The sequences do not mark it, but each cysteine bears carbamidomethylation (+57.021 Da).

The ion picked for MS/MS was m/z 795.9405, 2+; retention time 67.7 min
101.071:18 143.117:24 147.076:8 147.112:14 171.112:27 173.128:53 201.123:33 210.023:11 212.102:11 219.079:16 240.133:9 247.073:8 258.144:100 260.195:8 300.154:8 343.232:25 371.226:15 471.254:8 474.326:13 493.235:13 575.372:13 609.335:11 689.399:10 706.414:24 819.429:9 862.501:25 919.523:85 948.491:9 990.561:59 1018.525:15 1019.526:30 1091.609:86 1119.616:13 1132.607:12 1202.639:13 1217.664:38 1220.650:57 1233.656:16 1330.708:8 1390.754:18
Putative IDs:
1) SLGLETAGGVMTTLIK: 99%
Molecular formula: C69H123N17O23S; Calculated monoisotopic mass: 1589.8698 Da; Precursor error: -2.1 ppm; Matched intensity: 73%; Backbone bonds with an ion: 12 of 15; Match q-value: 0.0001; From protein: Heat shock cognate 71 kDa protein (LOC116288647, A0A6P8HFH9); Specificity: one end was not made by the enzyme; Order not fixed by the main ion series: S1-L2, G9-V10, T13-L14
What each peak is:
143.12: int(LG-CO)
147.11: y1
171.11: int(LG)
173.13: a2
201.12: b2
240.13: b3-H2O
258.14: b3
260.20: y2
300.15: int(GLE)
343.23: a4
371.23: b4
474.33: y4
575.37: y5
706.41: y6
862.50: y8
919.52: y9
990.56: y10
1091.61: y11
1202.64: y12-H2O
1220.65: y12
1390.75: y14

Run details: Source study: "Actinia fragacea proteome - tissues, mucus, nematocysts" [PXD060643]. Sample species: Actinia fragacea. Conditions of this sample: extract: SDT buffer protein extract, trypsin digest. Cleaved with trypsin. Instrument used: Q Exactive HF. Fragmentation used: HCD.